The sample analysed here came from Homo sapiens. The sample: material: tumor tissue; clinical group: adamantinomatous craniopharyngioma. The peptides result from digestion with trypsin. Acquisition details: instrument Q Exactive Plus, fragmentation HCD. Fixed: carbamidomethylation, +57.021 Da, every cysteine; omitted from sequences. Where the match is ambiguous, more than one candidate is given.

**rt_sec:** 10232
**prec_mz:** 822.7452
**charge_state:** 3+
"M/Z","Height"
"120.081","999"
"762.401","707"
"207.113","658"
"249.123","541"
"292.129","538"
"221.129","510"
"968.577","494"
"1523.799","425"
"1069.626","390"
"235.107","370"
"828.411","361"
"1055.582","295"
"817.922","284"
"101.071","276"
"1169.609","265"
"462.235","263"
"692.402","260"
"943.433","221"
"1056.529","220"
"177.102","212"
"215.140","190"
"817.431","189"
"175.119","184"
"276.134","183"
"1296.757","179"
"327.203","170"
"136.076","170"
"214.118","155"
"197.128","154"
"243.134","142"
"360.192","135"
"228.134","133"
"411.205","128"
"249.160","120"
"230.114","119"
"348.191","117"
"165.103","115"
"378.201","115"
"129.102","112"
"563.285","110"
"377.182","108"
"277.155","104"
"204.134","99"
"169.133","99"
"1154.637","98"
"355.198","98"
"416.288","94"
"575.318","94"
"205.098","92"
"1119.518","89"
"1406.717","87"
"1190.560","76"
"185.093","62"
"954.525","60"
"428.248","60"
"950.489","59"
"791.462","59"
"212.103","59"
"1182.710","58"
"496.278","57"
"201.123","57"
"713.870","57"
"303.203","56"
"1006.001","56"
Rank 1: SFGFQTFQPSGILLDHQTWTR (99%)
PTMs: none | Calculated mass: 2465.2128 Da | Share of listed intensity explained: 61% | Bond coverage: 11 of 20 | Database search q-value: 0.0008 | From protein: Laminin subunit alpha-3 (LAMA3, Q16787) | Position in protein: 2794-2814 | Precursor neutral mass: 2465.214 Da | Specificity: one end was not made by the enzyme
Explained peaks: immonium Q (101.071), immonium F (120.081), y1 (175.119), FG-CO internal (177.102), PS internal (185.093), FG internal (205.098), a2 (207.113), QT-H2O internal (212.103), TF-CO internal (221.129), QT internal (230.114), b2 (235.107), TF internal (249.123), FQ internal (276.134), b3 (292.129), PSGI internal (355.198), FQT internal (377.182), y4 (563.285), y12(2+) (713.870), y13(2+) (762.401), y14-H2O(2+) (817.431), y14-NH3(2+) (817.922), y6 (828.411), b8 (943.433), y16(2+) (950.489), y17-NH3(2+) (1006.001), y8 (1056.529), y9 (1169.609), b14 (1523.799)